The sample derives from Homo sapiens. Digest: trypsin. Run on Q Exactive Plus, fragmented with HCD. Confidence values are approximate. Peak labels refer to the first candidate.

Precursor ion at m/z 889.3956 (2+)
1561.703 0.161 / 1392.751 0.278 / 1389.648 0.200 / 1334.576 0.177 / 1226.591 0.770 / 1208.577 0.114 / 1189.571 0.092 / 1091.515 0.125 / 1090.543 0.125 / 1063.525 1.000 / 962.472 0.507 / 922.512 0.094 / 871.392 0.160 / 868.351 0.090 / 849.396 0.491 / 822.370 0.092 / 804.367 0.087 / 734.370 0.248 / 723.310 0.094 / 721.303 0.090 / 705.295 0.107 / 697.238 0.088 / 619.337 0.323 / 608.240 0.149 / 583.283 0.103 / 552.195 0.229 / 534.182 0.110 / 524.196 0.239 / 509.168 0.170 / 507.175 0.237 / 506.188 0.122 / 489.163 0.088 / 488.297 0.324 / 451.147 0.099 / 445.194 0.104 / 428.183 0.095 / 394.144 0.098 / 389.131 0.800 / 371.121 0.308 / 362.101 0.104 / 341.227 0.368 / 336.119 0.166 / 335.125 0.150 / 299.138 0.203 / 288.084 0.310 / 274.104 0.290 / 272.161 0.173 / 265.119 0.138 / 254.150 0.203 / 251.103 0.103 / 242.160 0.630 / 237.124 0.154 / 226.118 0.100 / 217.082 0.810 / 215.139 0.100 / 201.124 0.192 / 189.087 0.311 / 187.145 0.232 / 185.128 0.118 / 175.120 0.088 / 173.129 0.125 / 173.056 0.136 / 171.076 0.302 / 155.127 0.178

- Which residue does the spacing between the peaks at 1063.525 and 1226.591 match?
  The separation is 163.066, consistent with tyrosine (Y) at residue mass 163.063.

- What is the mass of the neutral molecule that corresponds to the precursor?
  1776.777 Da [(m/z − 1.00728) × 2].

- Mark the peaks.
  155.13 [y1] | 173.06 [int DG] | 187.15 [int TL-CO] | 189.09 [a2] | 215.14 [int TL] | 217.08 [b2] | 237.12 [int YT-CO] | 242.16 [y2] | 265.12 [int YT] | 274.10 [b3] | 288.08 [int DGD] | 336.12 [int GDY] | 341.23 [y3] | 362.10 [int DDM] | 371.12 [b4-H2O] | 389.13 [b4] | 394.14 [int DMF] | 428.18 [int YYT] | 445.19 [int TLDD] | 451.15 [int DGDY] | 488.30 [y4] | 509.17 [int DDMF] | 534.18 [b5-H2O] | 552.20 [b5] | 619.34 [y5] | 734.37 [y6] | 849.40 [y7] | 962.47 [y8] | 1063.53 [y9] | 1208.58 [y10-H2O] | 1226.59 [y10] | 1389.65 [y11] | 1561.70 [y13]

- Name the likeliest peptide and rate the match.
  TDGDYYTLDDMFVSK(+8) - 0.99

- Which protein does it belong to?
  CWF19-like protein 2 (CWF19L2, Q2TBE0), residues 629 to 643.

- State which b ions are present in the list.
  b2, b3, b4 and b5.

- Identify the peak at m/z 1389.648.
  The ion y11 gives the peak at m/z 1389.648; it corresponds to the last 11 residues (YYTLDDMFVSK), charge 1+.